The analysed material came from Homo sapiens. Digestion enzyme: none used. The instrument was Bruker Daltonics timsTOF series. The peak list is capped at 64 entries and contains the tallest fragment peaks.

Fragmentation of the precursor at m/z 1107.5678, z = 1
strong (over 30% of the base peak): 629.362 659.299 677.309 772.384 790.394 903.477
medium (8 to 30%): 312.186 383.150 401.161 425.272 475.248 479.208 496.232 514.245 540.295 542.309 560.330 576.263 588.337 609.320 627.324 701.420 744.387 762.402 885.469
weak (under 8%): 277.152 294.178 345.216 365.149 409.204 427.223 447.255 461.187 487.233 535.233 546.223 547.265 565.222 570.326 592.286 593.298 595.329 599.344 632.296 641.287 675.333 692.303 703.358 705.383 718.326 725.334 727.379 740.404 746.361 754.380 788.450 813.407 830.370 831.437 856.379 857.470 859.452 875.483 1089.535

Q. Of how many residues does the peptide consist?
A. The peptide has 9 residues.

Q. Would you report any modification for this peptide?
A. No, there is none to report.

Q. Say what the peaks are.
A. 277.152 b2; 294.178 int. PTI-H2O; 312.186 int. PTI; 401.161 int. SDPT; 425.272 int. PTIL; 427.223 int. DPTI; 479.208 b4; 576.263 b5; 629.362 y5; 659.299 b6-H2O; 677.309 b6; 744.387 y6; 762.402 a7; 772.384 b7-H2O; 790.394 b7; 813.407 y7-H2O; 875.483 a8; 885.469 b8-H2O; 903.477 b8

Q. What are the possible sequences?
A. YISDPTILW, 0.99